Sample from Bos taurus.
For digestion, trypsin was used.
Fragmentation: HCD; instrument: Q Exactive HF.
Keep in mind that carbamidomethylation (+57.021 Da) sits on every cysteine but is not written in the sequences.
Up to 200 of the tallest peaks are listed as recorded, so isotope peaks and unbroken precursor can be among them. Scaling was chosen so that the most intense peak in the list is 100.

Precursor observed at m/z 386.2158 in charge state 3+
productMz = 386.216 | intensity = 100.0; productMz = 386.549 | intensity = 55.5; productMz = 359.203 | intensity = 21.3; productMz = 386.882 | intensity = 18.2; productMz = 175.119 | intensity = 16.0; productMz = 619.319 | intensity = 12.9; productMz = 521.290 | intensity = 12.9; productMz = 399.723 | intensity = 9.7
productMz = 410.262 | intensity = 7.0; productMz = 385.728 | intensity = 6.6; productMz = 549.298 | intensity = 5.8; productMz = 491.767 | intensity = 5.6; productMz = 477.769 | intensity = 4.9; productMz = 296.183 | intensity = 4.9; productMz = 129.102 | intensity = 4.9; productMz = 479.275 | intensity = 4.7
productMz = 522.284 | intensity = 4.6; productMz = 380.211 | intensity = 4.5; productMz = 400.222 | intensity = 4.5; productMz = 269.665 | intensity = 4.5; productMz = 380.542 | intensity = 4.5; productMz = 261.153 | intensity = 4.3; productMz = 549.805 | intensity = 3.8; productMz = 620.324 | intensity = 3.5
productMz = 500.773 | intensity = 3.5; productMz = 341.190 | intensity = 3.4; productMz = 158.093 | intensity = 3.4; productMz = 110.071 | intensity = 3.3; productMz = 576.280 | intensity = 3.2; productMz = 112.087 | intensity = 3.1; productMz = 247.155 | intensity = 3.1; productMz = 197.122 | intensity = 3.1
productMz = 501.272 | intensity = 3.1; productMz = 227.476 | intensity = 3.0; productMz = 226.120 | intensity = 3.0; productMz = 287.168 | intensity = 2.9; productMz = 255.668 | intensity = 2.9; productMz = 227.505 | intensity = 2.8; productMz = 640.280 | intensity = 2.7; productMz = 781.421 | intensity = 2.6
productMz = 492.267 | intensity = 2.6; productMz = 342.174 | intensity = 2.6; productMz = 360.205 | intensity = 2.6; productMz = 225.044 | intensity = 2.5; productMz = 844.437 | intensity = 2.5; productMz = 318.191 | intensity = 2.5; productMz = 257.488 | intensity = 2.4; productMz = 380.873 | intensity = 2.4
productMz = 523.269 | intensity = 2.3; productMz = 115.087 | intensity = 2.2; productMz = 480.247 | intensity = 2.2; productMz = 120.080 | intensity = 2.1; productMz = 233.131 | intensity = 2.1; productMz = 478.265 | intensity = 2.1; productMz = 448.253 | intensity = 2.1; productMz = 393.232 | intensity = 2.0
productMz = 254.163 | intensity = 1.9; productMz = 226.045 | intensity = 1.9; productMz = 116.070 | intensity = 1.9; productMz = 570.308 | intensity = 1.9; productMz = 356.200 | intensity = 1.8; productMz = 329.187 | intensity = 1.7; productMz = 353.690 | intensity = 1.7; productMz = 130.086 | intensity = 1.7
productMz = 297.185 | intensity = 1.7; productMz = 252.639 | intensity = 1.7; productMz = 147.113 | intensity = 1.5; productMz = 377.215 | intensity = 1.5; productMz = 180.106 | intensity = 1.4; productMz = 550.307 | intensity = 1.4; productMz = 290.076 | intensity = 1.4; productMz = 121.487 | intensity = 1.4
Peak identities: y1+ +R = 175.119; y3+ +PS = 359.203; y3++ = 180.106; y5+ +PY = 619.319; y7+ +PQ = 844.437; y8++ +R = 500.773; b3+ +RRP = 410.262; b4++ +Q = 269.665; b5++ +P = 318.191; b6++ +Y = 399.723; b7++ +P = 448.253; b8++ +S = 491.767; y1-NH3+ = 158.093; y3-H2O+ = 341.190; y3-NH3+ = 342.174; b2-NH3+ = 296.183; b3-NH3+ = 393.232; b3-NH3++ = 197.122; b4-NH3+ = 521.290; b4-NH3++ = 261.153; b6-NH3+ = 781.421; precursor-H2O+++ = 380.211; precursor+++ = 386.216; internal-PQ = 226.120; internal-RP = 254.163; internal-RPQP = 479.275; Imm-R-NH3 = 112.087; b2-NH3+ isotope = 297.185; y3+ isotope = 360.205; precursor-H2O+++ isotope = 380.542; precursor-H2O+++ 2nd isotope = 380.873; precursor+++ isotope = 386.549; precursor+++ 2nd isotope = 386.882; b6++ isotope = 400.222; b8++ isotope = 492.267; y8++ isotope = 501.272; y5+ isotope = 620.324
Match: RRPQPYPSR (secure, 99%)
Modified residues: none
Matched intensity: 79%
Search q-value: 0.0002
Protein match: Thioredoxin-related transmembrane protein 1 (TMX1, Q0Z7W6)
Residues: 212-220
Organism: Bos taurus
Measured neutral mass: 1155.626 Da